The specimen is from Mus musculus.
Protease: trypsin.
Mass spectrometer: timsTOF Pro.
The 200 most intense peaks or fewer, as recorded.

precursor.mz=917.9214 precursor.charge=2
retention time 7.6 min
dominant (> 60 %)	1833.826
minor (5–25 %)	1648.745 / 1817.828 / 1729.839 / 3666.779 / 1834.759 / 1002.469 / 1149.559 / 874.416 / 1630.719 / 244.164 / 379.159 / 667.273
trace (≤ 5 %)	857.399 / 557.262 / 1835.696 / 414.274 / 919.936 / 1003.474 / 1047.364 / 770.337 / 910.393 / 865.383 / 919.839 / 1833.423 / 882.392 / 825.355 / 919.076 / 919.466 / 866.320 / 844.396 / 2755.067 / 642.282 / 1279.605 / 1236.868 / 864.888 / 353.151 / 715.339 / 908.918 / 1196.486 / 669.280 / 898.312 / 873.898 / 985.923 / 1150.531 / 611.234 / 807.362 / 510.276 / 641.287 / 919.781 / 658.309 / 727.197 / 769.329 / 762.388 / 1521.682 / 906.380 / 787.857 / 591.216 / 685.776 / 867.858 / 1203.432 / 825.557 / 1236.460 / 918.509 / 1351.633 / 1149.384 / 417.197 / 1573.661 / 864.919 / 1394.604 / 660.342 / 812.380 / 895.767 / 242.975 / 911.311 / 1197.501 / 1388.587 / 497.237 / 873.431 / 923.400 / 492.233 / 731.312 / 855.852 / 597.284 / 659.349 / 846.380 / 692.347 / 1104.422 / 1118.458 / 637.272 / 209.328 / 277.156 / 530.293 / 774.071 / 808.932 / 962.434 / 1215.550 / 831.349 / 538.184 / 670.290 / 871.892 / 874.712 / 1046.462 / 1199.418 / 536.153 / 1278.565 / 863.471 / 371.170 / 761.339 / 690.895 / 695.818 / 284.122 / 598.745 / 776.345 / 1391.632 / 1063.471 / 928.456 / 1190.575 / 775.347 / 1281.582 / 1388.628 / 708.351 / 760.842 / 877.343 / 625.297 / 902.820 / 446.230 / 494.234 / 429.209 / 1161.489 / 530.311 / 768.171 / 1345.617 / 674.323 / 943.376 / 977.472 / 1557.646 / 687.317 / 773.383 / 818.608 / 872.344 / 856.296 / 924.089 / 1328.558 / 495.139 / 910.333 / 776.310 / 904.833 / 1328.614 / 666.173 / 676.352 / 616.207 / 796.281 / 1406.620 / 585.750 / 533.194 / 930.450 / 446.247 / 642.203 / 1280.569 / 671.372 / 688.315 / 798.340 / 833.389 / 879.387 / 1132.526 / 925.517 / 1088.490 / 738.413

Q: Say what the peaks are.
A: 244.164 (y2); 414.274 (y4); 873.431 (y8); 1002.469 (y9); 1149.559 (y10); 1278.565 (y11); 1406.620 (y12); 760.842 (y13 2+); 1648.745 (y14); 874.416 (y15 2+); 429.209 (b4); 557.262 (b5); 833.389 (b7); 962.434 (b8); 1063.471 (b9); 1132.526 (y10-NH3); 1388.628 (y12-H2O); 1630.719 (y14-H2O); 669.280 (b6-NH3); 1046.462 (b9-NH3); 1573.661 (b14-H2O); 908.918 (p-H2O 2+); 371.170 (internal QNQ); 761.339 (y13 2+ M+1); 1003.474 (y9 M+1)

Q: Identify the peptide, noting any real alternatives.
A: SVQNQEFETNEDGIPK (prob. 99%)

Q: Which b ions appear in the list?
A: b4, b5, b7, b8 and b9.

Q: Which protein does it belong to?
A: Serine/threonine-protein kinase 31 (Stk31, Q99MW1), residues 923 to 938.

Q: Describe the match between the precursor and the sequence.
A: With a calculated m/z of 917.9263, the error comes to -5.4 ppm.

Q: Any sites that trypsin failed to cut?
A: No site was missed.